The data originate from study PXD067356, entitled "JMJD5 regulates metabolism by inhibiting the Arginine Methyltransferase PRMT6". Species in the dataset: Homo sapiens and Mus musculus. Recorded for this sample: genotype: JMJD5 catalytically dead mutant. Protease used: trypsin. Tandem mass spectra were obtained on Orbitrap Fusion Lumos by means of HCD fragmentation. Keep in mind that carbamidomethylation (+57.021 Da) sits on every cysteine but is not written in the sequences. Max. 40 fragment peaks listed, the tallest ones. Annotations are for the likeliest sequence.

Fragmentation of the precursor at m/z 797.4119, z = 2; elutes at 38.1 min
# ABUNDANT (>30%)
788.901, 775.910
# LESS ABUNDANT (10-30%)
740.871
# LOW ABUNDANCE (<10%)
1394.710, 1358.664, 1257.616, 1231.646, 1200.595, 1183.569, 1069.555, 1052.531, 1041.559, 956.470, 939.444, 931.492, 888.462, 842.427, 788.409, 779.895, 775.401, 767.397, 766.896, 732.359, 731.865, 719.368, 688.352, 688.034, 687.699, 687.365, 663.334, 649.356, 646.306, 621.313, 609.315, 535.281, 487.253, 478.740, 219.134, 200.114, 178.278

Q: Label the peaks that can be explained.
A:
y2 +SL: 219.134
y9: 931.492
y12 +SGR: 1231.646
y13 +Y: 1394.710
b1 +[+43.0058]-R: 200.114
b5: 663.334
b8^2 +PVN: 487.253
b10^2 +LM: 609.315
b12^2 +GT: 688.352
b13^2 +S: 731.865
b5-NH3: 646.306
b7-NH3: 842.427
b8-NH3: 956.470
b8-NH3^2: 478.740
b9-NH3: 1069.555
b9-NH3^2: 535.281
b10-NH3: 1200.595
b11-NH3: 1257.616
b12-NH3: 1358.664
parent-H2O^2: 788.409
parent-NH3^2: 788.901

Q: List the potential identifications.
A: [+43.0058]-RYSGRPVNLMGTSL 85%

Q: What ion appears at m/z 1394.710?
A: The ion at m/z 1394.710 is y13, corresponding to the last 13 residues (YSGRPVNLMGTSL), charge 1+.

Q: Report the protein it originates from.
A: CDK5 regulatory subunit-associated protein 3 (CDK5RAP3, Q96JB5, Homo sapiens), residues 493 to 506 (not unique: other genes encoding it, 1).

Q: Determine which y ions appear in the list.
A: y2, y9, y12 and y13.